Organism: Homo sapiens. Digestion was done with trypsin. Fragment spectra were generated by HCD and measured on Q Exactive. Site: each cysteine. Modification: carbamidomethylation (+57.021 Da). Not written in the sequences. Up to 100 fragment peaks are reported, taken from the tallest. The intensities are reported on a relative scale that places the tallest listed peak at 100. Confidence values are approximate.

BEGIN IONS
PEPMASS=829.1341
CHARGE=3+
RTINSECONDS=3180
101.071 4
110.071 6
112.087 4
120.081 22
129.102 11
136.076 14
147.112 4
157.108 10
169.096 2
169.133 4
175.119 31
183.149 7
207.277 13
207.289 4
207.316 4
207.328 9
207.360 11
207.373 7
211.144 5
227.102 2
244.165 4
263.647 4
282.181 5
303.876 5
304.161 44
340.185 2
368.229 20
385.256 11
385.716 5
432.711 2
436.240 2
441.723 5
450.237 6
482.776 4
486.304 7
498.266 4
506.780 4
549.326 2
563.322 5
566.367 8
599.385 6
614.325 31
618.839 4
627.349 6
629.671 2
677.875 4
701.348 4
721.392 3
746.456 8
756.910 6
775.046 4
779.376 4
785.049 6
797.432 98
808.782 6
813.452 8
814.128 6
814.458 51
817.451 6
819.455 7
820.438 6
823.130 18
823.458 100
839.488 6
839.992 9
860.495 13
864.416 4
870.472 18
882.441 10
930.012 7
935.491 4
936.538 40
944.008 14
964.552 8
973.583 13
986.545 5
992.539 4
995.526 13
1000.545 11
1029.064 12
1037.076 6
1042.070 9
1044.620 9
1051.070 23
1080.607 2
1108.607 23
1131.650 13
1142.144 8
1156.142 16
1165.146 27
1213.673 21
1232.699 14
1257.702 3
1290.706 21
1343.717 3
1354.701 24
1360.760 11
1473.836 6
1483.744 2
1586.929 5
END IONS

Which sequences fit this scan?
RIGTADRELIQTSALNFLTPLR
Probability: 0.99

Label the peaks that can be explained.
101.071 is imm(Q) | 112.087 is imm(R-NH3) | 120.081 is imm(F) | 157.108 is y1-H2O | 175.119 is y1 | 183.149 is internal PL-CO | 211.144 is internal PL | 368.229 is y3-NH3 | 385.256 is y3 | 385.716 is b7++ | 441.723 is b8-NH3++ | 450.237 is b8++ | 486.304 is y4 | 498.266 is b9-NH3++ | 506.780 is b9++ | 563.322 is b10++ | 599.385 is y5 | 614.325 is b6 | 618.839 is b11-NH3++ | 627.349 is b11++ | 677.875 is b12++ | 721.392 is b13++ | 746.456 is y6 | 756.910 is b14++ | 813.452 is b15++ | 823.130 is precursor-H2O+++ | 823.458 is precursor-NH3+++ | 860.495 is y7 | 870.472 is b16++ | 882.441 is b8-NH3 | 935.491 is b17-NH3++ | 936.538 is y16++ | 944.008 is b17++ | 973.583 is y8 | 995.526 is b9-NH3 | 1000.545 is b18++ | 1042.070 is b19-H2O++ | 1044.620 is y9 | 1051.070 is b19++ | 1108.607 is y20++ | 1131.650 is y10 | 1156.142 is b21++ | 1165.146 is y21++ | 1232.699 is y11 | 1360.760 is y12 | 1473.836 is y13 | 1586.929 is y14

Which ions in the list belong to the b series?
b6, b7, b8, b9, b10, b11, b12, b13, b14, b15, b16, b17, b18, b19 and b21.

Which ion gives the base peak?
m/z 823.458 represents precursor-NH3+++, namely the whole peptide after loss of ammonia.

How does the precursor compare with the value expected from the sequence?
The computed m/z is 829.1344; the error is therefore -0.3 ppm.

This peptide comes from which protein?
Endophilin-B1 (SH3GLB1, Q9Y371), residues 127 to 148.